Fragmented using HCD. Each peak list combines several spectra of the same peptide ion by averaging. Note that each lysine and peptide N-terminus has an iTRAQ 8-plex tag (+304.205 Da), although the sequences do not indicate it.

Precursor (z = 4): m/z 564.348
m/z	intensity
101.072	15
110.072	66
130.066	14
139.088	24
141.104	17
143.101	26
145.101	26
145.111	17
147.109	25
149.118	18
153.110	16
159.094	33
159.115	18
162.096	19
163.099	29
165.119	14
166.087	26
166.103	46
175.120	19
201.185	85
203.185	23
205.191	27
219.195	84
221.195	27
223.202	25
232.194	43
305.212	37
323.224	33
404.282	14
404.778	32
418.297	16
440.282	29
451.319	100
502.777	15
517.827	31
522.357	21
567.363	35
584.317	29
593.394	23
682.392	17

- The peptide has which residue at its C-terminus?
  Lysine (K)

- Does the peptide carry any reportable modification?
  None.

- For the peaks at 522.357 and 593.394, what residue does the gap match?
  Gap of 71.037 observed, consistent with residue mass 71.037 for alanine (A).

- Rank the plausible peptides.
  #1 AKPEVWQTLAAK [99%]

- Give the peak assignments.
  451.319 y(1) | 305.212 tag ion | 567.363 b(5)++ | 159.094 imm(W) | 404.778 b(2)++ | 517.827 b(4)++ | 593.394 y(3) | 522.357 y(2) | 101.072 imm(Q)

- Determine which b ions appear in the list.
  b2, b4 and b5.

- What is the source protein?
  23S rRNA (guanine(745)-N(1))-methyltransferase (rlmA, P36999), residues 240 to 251.

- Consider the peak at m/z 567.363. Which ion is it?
  m/z 567.363 is b(5)++: the first 5 residues (AKPEV), charge 2+.

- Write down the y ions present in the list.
  y1, y2 and y3.